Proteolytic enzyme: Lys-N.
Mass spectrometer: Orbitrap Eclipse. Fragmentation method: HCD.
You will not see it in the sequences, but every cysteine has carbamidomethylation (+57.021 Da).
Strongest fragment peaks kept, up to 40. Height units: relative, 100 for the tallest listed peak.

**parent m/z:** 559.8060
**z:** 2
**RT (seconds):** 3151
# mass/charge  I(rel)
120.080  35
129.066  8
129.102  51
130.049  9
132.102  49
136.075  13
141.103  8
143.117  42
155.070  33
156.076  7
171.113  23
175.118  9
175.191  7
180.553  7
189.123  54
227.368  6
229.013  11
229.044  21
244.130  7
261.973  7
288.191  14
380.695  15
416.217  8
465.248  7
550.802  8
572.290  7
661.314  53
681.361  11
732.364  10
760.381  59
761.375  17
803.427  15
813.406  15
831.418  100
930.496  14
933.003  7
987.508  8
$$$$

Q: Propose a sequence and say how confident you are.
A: KDTSASAVAVGL
P(correct): 99%
Next best: nothing close

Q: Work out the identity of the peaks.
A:
ion	m/z
b9	831.418
b8	760.381
y2	189.123
b7	661.314
y1	132.102
y2-H2O	171.113
b9-H2O	813.406
a9	803.427
b8 2+	380.695
y3	288.191
b10	930.496
parent-H2O 2+	550.802
b9 2+	416.217
b11	987.508
b2	244.130

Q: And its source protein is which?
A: Trifunctional enzyme subunit alpha, mitochondrial (HADHA, P40939), residues 519 to 530.

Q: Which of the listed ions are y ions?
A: y1, y2 and y3.

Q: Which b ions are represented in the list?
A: b2, b7, b8, b9, b10 and b11.

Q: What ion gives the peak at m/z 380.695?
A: You are looking at b8 2+ at m/z 380.695, which corresponds to the first 8 residues (KDTSASAV), charge 2+.